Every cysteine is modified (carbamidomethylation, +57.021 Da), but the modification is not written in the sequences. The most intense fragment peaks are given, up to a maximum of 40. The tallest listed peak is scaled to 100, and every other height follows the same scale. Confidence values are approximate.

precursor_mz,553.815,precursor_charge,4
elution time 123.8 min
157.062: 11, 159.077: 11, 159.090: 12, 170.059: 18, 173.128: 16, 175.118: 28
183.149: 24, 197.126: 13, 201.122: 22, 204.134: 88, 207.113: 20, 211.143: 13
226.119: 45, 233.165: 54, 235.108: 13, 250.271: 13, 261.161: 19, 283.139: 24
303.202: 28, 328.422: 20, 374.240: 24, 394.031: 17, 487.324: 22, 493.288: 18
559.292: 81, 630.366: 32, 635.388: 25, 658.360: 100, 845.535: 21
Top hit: KGELMVFPQGLLHFQIAVGK 90%
Modified residues: none | Elemental formula: C104H166N26O25S | Calculated mass: 2211.2238 Da | Explained intensity: 53% | Bond coverage: 6 of 19 | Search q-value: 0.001 | Order not shown by the fragments: K1-M5, F7-Q15, G19-K20
Interpreted peaks: 658.360 [b6+], 204.134 [y2+], 559.292 [b5+], 226.119 [int(PQ)], 630.366 [a6+], 303.202 [y3+], 374.240 [y4+], 283.139 [int(PQG)], 487.324 [y5+]

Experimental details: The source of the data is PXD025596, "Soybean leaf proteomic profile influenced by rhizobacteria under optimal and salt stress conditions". Species: Glycine max. Recorded for this sample: material: leaf; setting: growth chamber, vermiculite; time: 28 days after planting. The digestion used trypsin. MS instrument: Q Exactive HF.